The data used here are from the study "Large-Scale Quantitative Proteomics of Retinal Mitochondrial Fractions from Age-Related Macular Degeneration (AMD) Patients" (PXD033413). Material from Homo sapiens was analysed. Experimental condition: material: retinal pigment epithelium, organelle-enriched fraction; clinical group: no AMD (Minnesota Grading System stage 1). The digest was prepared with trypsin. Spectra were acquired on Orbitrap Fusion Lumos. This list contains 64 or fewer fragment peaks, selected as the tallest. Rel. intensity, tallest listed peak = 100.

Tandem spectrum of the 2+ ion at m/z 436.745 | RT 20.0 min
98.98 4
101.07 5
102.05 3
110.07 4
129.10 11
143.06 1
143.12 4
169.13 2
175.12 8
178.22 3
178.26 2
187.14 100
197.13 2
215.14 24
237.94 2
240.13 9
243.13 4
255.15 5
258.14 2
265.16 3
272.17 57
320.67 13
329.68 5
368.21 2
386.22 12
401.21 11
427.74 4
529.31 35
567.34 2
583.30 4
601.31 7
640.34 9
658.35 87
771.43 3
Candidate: TLEKEPR
Confidence: high, 99%
Monoisotopic mass: 871.4763 Da | Intensity explained: 91% | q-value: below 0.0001 | Species: Homo sapiens | Order not fixed by the main ion series: none
Ions assigned: y1 at 175.12; y2 at 272.17; y3 at 401.21; y4 at 529.31; y4 2+ at 265.16; y5 at 658.35; y5 2+ at 329.68; y6 at 771.43; y6 2+ at 386.22; b2 at 215.14; b5 at 601.31; y2-NH3 at 255.15; y5-H2O at 640.34; y5-H2O 2+ at 320.67; b2-H2O at 197.13; b5-H2O at 583.30; a2 at 187.14; precursor-H2O 2+ at 427.74; int. EK-H2O at 240.13; int. LE at 243.13; int. EK at 258.14; immonium E at 102.05